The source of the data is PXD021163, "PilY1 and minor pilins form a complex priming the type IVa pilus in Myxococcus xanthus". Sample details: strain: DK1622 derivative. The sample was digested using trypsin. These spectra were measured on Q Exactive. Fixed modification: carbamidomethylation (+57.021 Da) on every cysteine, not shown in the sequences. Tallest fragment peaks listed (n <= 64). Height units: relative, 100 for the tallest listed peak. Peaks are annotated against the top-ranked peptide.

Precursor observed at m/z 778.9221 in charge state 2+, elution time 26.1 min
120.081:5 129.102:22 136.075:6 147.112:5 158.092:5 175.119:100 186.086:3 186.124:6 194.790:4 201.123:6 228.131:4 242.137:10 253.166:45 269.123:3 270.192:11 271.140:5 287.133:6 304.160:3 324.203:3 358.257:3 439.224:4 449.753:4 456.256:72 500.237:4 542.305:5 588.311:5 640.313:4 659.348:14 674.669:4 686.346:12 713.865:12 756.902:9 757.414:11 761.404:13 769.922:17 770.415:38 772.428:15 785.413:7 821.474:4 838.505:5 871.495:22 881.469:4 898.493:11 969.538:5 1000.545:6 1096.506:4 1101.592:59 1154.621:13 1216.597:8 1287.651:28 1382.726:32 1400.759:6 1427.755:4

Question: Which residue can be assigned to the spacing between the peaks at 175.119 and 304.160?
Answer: Measured gap 129.041 versus residue mass 129.043: a match to glutamate (E).

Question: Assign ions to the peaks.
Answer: y1 +R 175.119 | y2 +E 304.160 | y5 +ANV 588.311 | y6 +A 659.348 | y7 +L 772.428 | y8 +V 871.495 | y9 +E 1000.545 | y10 +T 1101.592 | y11 +D 1216.597 | y12 +A 1287.651 | b2 +IR 270.192 | b4 +AD 456.256 | b6 +TE 686.346 | b7 +V 785.413 | b8 +L 898.493 | b8^2 449.753 | b9 +A 969.538 | b11 +AN 1154.621 | b13 +VE 1382.726 | y1-NH3 158.092 | y2-NH3 287.133 | y4-NH3 500.237 | y13-NH3^2 713.865 | b2-NH3 253.166 | b3-NH3 324.203 | b4-NH3 439.224 | b8-NH3 881.469 | a7 757.414 | precursor-H2O^2 769.922 | precursor-NH3^2 770.415 | int AN 186.086

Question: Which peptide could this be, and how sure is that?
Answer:
1) IRADTEVLAANVER: almost certain

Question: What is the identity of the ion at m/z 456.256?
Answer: m/z 456.256 is assigned as b4, that is, the first 4 residues (IRAD), charge 1+.